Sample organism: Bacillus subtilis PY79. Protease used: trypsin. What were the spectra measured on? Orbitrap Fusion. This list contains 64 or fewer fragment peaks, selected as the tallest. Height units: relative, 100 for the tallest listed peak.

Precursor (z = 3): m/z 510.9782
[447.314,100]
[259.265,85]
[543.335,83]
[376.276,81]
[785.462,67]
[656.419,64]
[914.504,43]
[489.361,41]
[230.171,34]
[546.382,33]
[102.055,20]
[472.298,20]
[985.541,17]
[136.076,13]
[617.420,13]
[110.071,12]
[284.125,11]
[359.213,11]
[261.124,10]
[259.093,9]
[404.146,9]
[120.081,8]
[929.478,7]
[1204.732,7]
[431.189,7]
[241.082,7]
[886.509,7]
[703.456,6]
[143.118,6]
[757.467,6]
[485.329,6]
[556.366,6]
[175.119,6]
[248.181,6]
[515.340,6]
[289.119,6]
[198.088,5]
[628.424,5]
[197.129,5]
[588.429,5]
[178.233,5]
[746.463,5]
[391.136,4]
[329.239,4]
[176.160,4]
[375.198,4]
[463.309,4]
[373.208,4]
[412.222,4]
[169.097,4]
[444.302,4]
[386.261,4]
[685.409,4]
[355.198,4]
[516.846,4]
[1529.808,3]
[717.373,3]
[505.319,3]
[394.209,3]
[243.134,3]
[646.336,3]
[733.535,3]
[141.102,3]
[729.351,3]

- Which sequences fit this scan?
  [TMT6plex]-ELAIEEAVAK[TMT6plex], secure

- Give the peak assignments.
  m/z 102.055: E immonium
m/z 230.171: whole tag
m/z 241.082: internal-EE-H2O
m/z 243.134: internal-IE
m/z 259.093: internal-EE
m/z 359.213: b1
m/z 376.276: y1
m/z 444.302: a2
m/z 447.314: y2
m/z 472.298: b2
m/z 515.340: a3
m/z 543.335: b3
m/z 546.382: y3
m/z 617.420: y4
m/z 628.424: a4
m/z 656.419: b4
m/z 746.463: y5
m/z 757.467: a5
m/z 785.462: b5
m/z 886.509: a6
m/z 914.504: b6
m/z 985.541: b7

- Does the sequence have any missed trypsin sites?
  Zero.